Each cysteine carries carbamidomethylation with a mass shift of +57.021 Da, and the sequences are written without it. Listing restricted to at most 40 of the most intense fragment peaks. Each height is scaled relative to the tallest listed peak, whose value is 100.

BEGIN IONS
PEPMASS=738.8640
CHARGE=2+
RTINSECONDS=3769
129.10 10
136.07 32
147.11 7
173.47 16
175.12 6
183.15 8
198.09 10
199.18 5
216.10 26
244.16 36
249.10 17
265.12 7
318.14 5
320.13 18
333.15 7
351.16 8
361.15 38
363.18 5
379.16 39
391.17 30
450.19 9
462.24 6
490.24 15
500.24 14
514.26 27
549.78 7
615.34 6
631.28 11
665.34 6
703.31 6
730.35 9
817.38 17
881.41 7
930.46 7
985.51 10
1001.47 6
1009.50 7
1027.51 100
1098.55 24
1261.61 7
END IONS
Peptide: [Carbamyl]-ATYAPLSVMHSEK (85%)
PTMs: carbamylation on the N-terminus | Formula: C64H101N17O21S | Calculated mass: 1475.7079 Da | Mass error: +3.8 ppm | Intensity explained: 68% | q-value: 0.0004 | Order taken from the database: A1-T2, S11-E12
Annotation:
  129.10 y1-H2O
  136.07 Imm-Y
  147.11 y1
  198.09 b2-H2O
  216.10 b2
  265.12 internal-TY
  351.16 a3
  361.15 b3-H2O
  363.18 y3
  379.16 b3
  450.19 b4
  500.24 y4
  514.26 y9^2
  549.78 y10^2
  631.28 y5
  665.34 internal-PLSVMH
  730.35 y6
  817.38 y7
  930.46 y8
  1009.50 y9-H2O
  1027.51 y9
  1098.55 y10
  1261.61 y11

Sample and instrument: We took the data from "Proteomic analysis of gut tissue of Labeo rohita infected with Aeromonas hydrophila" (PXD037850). Source organism: Labeo rohita. The sample: material: intestine tissue; treatment: vehicle (PBS injection); time: 48 hours post infection. The peptides result from digestion with trypsin. Instrument: Orbitrap Fusion, HCD.